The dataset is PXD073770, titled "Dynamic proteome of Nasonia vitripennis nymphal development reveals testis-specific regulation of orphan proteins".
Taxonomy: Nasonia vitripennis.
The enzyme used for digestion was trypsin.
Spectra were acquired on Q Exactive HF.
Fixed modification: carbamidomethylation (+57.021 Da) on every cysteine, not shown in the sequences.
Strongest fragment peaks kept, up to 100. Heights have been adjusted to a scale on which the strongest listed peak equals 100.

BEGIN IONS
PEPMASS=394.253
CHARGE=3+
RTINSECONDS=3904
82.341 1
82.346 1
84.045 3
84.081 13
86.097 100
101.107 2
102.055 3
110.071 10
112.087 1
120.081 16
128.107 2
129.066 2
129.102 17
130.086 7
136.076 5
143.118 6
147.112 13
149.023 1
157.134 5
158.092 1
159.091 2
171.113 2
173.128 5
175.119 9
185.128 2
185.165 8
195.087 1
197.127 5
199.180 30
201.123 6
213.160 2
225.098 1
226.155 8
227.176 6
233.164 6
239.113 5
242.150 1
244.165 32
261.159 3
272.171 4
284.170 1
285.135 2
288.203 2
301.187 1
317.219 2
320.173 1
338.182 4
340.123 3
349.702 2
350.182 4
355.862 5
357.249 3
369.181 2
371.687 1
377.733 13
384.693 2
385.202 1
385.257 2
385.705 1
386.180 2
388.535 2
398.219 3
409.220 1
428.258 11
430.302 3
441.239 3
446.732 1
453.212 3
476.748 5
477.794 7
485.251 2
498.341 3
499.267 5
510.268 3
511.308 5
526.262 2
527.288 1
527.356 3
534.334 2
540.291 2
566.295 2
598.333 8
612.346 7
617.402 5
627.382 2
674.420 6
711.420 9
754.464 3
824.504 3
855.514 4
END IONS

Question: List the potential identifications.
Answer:
#1 LLVTHFLIPK	almost certain

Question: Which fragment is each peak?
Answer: 84.081: K-17 immonium, 86.097: L/I immonium, 101.107: K immonium, 110.071: H immonium, 120.081: F immonium, 129.102: y1-18, 130.086: y1-17, 147.112: y1, 173.128: int VT-28, 185.165: int LV-28, 199.180: a2, 201.123: int VT, 213.160: int LV, 226.155: y2-18, 227.176: b2, 233.164: int FL-28, 239.113: int TH, 244.165: y2, 261.159: int FL, 285.135: int HF, 320.173: int VTH-18, 338.182: int VTH, 357.249: y3, 377.733: y6(2+), 386.180: int THF, 398.219: int HFL, 428.258: y7(2+), 477.794: y8(2+), 485.251: int VTHF, 499.267: int THFL, 534.334: y9(2+), 617.402: y5, 711.420: b6, 754.464: y6, 824.504: b7, 855.514: y7
Looks chimeric with: AVAQALEIIPR (3+), giving 171.113: b2, 175.119: y1, 242.150: b3, 272.171: y2, 385.257: y3, 498.341: y4, 627.382: y5